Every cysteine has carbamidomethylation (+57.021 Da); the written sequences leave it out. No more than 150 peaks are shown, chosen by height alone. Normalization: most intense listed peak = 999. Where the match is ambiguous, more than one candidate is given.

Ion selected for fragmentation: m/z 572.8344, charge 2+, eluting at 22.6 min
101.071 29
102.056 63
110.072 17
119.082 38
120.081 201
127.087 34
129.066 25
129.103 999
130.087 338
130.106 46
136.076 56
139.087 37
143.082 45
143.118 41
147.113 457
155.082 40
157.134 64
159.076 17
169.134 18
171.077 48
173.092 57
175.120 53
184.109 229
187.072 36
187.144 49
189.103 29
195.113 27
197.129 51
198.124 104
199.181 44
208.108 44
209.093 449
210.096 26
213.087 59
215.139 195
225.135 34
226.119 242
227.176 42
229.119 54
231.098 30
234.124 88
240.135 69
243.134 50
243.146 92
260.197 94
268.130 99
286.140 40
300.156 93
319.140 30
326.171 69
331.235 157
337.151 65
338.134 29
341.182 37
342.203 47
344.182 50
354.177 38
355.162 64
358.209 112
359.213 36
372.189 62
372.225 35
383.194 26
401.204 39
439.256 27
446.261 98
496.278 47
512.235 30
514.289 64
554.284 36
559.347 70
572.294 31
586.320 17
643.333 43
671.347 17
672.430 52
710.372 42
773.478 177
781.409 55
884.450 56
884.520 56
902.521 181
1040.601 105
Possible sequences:
* NKETLLDAIK: 99%
Modified residues: none | Precursor mass error: +3.8 ppm | Bond coverage: 8 of 9 | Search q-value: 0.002 | Protein's organism: Equus caballus | Residues whose order the peaks leave open: N1-K2
What each peak is: imm E (102.06), y1-H2O+ (129.10), y1-NH3+ (130.09), y1-H2O+ isotope (130.11), y1+ (147.11), b2-H2O+ (225.14), b2-NH3+ (226.12), b2+ (243.15), y2+ (260.20), int(LDA) (300.16), int(ETL-H2O) (326.17), y3+ (331.24), int(LLD) (342.20), int(ETL) (344.18), b3-H2O+ (354.18), b3-NH3+ (355.16), b3+ (372.19), y4+ (446.26), y5+ (559.35), b5+ (586.32), y6+ (672.43), y7+ (773.48), y8+ (902.52)

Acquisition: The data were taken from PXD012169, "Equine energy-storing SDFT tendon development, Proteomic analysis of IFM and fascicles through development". Sample from Equus caballus. Conditions of this sample: material: superficial digital flexor tendon fascicles; time: foetus (6-9 months gestation). Peptides were generated by digestion with trypsin. Source instrument: Q Exactive.